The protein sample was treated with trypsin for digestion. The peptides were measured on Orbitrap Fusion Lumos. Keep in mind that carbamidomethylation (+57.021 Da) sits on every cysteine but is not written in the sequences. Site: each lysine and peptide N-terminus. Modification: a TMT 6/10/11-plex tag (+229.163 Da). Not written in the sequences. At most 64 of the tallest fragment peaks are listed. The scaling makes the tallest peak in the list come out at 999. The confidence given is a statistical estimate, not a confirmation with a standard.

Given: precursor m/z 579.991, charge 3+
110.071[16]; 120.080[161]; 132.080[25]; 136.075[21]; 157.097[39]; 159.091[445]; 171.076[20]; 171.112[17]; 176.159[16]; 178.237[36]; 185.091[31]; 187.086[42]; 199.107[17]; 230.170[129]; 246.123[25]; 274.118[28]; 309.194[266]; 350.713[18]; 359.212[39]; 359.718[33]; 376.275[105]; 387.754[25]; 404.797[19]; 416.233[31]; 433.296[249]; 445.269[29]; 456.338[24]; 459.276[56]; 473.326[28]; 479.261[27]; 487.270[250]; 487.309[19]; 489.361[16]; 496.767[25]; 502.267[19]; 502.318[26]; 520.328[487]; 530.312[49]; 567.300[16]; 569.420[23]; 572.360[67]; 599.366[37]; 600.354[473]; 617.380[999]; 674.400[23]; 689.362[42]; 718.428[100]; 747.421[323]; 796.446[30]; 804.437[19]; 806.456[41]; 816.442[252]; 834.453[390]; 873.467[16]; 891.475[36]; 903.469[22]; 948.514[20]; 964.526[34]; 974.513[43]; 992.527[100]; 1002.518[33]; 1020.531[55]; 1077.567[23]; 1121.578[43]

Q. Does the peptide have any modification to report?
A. Negative.

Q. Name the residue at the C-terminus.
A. Lysine, K.

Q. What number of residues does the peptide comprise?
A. Number of residues: 12.

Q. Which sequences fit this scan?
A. EGALFSWTPSGK
Estimated confidence: 0.99
Other possibilities: none close

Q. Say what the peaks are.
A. [(376.275, "y1"), (433.296, "y2"), (520.328, "y3"), (617.380, "y4"), (309.194, "y4++"), (718.428, "y5"), (359.718, "y5++"), (359.212, "b1"), (416.233, "b2"), (487.270, "b3"), (600.354, "b4"), (747.421, "b5"), (834.453, "b6"), (1020.531, "b7"), (1121.578, "b8"), (502.318, "y3-H2O"), (599.366, "y4-H2O"), (350.713, "y5-H2O++"), (974.513, "y7-NH3"), (816.442, "b6-H2O"), (1002.518, "b7-H2O"), (459.276, "a3"), (572.360, "a4"), (806.456, "a6"), (157.097, "int PS-CO"), (171.112, "int TP-CO"), (185.091, "int PS"), (199.107, "int TP"), (246.123, "int SW-CO"), (274.118, "int SW"), (120.080, "imm(F)"), (159.091, "imm(W)"), (230.170, "cleaved tag")]